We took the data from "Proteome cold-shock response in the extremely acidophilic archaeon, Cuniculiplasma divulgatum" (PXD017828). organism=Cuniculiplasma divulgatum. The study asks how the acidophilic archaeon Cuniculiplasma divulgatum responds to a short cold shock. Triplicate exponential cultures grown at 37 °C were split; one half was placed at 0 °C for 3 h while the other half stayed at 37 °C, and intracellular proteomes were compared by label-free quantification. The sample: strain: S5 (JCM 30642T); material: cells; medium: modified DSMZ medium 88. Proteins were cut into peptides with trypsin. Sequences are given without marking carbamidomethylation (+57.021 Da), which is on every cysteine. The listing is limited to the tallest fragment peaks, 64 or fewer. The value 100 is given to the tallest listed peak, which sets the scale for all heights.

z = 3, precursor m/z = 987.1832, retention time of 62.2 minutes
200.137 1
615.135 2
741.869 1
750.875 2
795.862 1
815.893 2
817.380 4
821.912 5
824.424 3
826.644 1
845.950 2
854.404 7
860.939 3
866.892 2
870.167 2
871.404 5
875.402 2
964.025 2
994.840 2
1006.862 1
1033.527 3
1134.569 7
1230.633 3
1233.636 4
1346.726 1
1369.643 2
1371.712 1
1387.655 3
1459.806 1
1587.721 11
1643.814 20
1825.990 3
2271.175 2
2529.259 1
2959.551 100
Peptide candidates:
  TGIAHIYSSQNNTIILVTDQTGAETLAK [90%]
Molecular formula: C128H211N35O45 | Mass error: -0.7 ppm | Cleavages seen: 8 of 27 | Species: Cuniculiplasma divulgatum | Neutral mass: 2958.528 Da
Ion assignments:
200.137 1 ?
615.135 2 ?
741.869 1 b14-H2O^2
750.875 2 b14^2
795.862 1 ?
815.893 2 ?
817.380 4 ?
821.912 5 ?
824.424 3 ?
826.644 1 ?
845.950 2 ?
854.404 7 ?
860.939 3 ?
866.892 2 ?
870.167 2 ?
871.404 5 ?
875.402 2 ?
964.025 2 b18^2
994.840 2 ?
1006.862 1 ?
1033.527 3 y10
1134.569 7 y11
1230.633 3 ?
1233.636 4 y12
1346.726 1 y13
1369.643 2 b13-H2O
1371.712 1 b26^2
1387.655 3 b13
1459.806 1 y14
1587.721 11 ?
1643.814 20 ?
1825.990 3 b17
2271.175 2 b21
2529.259 1 ?
2959.551 100 precursor